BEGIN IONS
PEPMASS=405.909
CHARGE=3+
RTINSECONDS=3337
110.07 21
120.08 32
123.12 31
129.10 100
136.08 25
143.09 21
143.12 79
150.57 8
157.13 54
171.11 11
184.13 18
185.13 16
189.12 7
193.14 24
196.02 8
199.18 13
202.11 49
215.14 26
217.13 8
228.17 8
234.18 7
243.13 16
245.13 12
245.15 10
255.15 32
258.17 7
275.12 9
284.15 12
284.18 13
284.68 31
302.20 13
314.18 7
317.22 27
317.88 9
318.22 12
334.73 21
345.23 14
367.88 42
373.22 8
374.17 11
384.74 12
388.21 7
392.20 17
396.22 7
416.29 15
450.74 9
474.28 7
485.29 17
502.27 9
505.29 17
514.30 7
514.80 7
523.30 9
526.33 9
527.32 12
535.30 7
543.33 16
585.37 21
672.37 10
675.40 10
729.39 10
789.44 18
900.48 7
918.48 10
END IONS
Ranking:
1) GLKPFEQVKGI, high
Molecular formula: C57H94N14O15 | Species: Homo sapiens | Neutral mass: 1214.705 Da
Matched peaks: 143.12 a2; 120.08 imm F; 317.22 y3; 392.20 b7-NH3²⁺; 543.33 b5; 416.29 y4; 527.32 y5-NH3; 374.17 int. PFE; 171.11 b2; 672.37 b6; 729.39 int. PFEQVK; 502.27 int. KPFE; 523.30 y9²⁺; 373.22 int. KPF; 900.48 y8-NH3; 189.12 y2; 514.30 b9²⁺

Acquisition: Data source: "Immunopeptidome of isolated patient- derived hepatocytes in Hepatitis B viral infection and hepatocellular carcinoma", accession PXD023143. The material is from Homo sapiens. Experimental condition: extract: HLA-I bound peptides (immunoprecipitation). No protease was used to prepare these peptides. The measurements used Orbitrap Fusion Lumos as the mass spectrometer and HCD for fragmentation.